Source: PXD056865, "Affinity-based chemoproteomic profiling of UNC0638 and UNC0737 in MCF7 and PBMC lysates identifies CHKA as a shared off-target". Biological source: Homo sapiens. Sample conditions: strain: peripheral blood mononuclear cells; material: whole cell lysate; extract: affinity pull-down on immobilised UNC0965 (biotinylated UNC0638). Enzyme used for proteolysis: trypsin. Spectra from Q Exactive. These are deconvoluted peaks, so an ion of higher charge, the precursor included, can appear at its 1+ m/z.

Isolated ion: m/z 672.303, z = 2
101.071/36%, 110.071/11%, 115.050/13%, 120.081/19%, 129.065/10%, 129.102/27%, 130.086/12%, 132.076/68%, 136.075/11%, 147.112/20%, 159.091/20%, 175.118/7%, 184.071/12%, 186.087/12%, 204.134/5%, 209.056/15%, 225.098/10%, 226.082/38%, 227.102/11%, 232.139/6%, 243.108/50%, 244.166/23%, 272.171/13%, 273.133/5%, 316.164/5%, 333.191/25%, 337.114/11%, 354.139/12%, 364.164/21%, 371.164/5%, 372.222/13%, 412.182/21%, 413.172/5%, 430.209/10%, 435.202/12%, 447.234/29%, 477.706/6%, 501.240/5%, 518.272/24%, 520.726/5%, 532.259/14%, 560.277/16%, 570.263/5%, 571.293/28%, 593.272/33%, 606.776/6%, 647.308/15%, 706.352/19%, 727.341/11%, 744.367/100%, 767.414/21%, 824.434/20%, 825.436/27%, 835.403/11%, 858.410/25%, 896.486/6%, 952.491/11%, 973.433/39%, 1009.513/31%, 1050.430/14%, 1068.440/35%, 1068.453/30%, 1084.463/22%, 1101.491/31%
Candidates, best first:
#1 NQQDNPEANWK 99%
Share of listed intensity explained: 50%
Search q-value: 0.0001
Source protein: DnaJ homolog subfamily C member 13 (DNAJC13, O75165)
Protein positions: 1952-1962
Protein's organism: Homo sapiens
Order taken from the database: N1-Q2
Annotation:
101.071/36% "imm Q", 110.071/11% "?", 115.050/13% "?", 120.081/19% "?", 129.065/10% "?", 129.102/27% "y1-H2O", 130.086/12% "y1-NH3", 132.076/68% "?", 136.075/11% "?", 147.112/20% "y1", 159.091/20% "imm W", 175.118/7% "?", 184.071/12% "?", 186.087/12% "int(AN)", 204.134/5% "?", 209.056/15% "?", 225.098/10% "b2-H2O", 226.082/38% "b2-NH3", 227.102/11% "int(PE)", 232.139/6% "?", 243.108/50% "b2", 244.166/23% "?", 272.171/13% "?", 273.133/5% "?", 316.164/5% "y2-NH3", 333.191/25% "y2", 337.114/11% "?", 354.139/12% "b3-NH3", 364.164/21% "?", 371.164/5% "b3", 372.222/13% "?", 412.182/21% "int(NPEA)", 413.172/5% "?", 430.209/10% "y3-NH3", 435.202/12% "?", 447.234/29% "y3", 477.706/6% "?", 501.240/5% "y4-NH3", 518.272/24% "y4", 520.726/5% "?", 532.259/14% "?", 560.277/16% "?", 570.263/5% "?", 571.293/28% "?", 593.272/33% "?", 606.776/6% "?", 647.308/15% "y5", 706.352/19% "?", 727.341/11% "y6-NH3", 744.367/100% "y6", 767.414/21% "?", 824.434/20% "?", 825.436/27% "?", 835.403/11% "?", 858.410/25% "y7", 896.486/6% "?", 952.491/11% "?", 973.433/39% "y8", 1009.513/31% "?", 1050.430/14% "?", 1068.440/35% "?", 1068.453/30% "?", 1084.463/22% "y9-NH3", 1101.491/31% "y9"